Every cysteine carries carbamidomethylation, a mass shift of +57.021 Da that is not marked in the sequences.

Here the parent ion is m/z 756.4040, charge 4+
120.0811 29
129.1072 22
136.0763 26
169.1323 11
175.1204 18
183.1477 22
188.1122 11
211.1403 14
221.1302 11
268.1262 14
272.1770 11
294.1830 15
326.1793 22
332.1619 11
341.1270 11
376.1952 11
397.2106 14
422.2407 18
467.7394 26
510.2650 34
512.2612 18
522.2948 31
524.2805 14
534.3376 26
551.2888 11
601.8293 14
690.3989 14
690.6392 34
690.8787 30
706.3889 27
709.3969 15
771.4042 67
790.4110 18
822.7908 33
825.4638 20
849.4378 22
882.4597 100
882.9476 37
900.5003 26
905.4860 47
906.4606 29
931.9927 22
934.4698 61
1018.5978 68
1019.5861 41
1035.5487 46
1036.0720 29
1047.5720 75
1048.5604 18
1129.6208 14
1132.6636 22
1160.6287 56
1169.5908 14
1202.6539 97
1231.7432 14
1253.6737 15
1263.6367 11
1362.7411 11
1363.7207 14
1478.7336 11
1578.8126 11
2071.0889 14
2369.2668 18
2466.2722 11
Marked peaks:
  175.12 y1
  534.34 y4
  849.44 y7
  1202.65 y10
  601.83 y10²⁺
  790.41 y13²⁺
  882.46 y15²⁺
  931.99 y16²⁺
  771.40 b7
  934.47 b8
  467.74 b8²⁺
  1047.57 b9
  524.28 b9²⁺
  1160.63 b10
  2071.09 y18-H2O
  1036.07 y18-H2O²⁺
  120.08 imm(F)
  136.08 imm(Y)
Interpretation: FRLPAGEYIIVPSTFEPQKEADFVLR
Assignment confidence: 90%
Alternative assignments: none close
Elemental formula: C142H216N34O39
Cleavages seen: 10 of 25
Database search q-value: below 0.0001
Neutral mass: 3021.587 Da
Order not shown by the fragments: F1-E7, P12-S13, T14-E16, P17-K19, E20-D22, F23-L25

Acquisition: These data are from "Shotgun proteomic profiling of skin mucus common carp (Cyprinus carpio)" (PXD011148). This sample is of Cyprinus carpio origin. Mucus solubilized in urea/thiourea/CHAPS lysis buffer, sonicated; 1D SDS-PAGE, silver staining, in-gel trypsin digestion; nano-LC on a 25 cm PepMap C18 column, TripleTOF 5600+ with IDA library runs and SWATH quantification. Digested with trypsin. The measurements were made on TripleTOF 5600.